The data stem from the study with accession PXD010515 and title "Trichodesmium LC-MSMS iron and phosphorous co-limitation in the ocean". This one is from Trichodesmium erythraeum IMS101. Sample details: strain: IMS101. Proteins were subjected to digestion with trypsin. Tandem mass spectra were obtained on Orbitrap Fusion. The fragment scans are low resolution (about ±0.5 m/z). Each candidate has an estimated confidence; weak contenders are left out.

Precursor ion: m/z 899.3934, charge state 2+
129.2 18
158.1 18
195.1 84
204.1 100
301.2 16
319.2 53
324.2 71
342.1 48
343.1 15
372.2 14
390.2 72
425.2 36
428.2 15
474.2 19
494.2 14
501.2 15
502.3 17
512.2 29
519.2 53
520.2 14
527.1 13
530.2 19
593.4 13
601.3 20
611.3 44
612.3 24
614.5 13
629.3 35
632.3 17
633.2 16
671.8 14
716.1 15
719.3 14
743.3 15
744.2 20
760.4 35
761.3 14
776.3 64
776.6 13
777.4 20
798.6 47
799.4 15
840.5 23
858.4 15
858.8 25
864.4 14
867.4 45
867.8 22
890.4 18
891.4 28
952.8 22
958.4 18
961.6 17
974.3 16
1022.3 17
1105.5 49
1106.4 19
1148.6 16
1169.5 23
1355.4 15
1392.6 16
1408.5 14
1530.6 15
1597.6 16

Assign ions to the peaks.
- 204.1: y2
- 319.2: y3
- 390.2: y4
- 519.2: y5
- 632.3: y6
- 719.3: y7
- 776.3: y8
- 891.4: y9
- 1169.5: y11
- 1355.4: y13
- 195.1: b2
- 342.1: b3
- 530.2: b5
- 629.3: b6
- 760.4: b7
- 1022.3: b9
- 1408.5: b13
- 129.2: y1-H2O
- 301.2: y3-H2O
- 372.2: y4-H2O
- 501.2: y5-H2O
- 324.2: b3-H2O
- 425.2: b4-H2O
- 512.2: b5-H2O
- 611.3: b6-H2O
- 743.3: b7-NH3
- 502.3: a5
- 601.3: a6
- 890.4: p-H2O(2+)
- 520.2: y5+i
- 612.3: b6-H2O+i
- 761.3: b7+i

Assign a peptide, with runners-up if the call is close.
HGFTSVMM(ox)DGSLEADGK
ID confidence: 90%
Other contenders: HGFTSVM(ox)MDGSLEADGK (5%)
The doubt is over which residue is modified.

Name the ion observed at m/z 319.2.
You are looking at y3 at m/z 319.2, which corresponds to the last 3 residues (DGK), charge 1+.

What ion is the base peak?
m/z 204.1 is labelled y2, which refers to the last 2 residues (GK), charge 1+.

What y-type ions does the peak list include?
y2, y3, y4, y5, y6, y7, y8, y9, y11 and y13.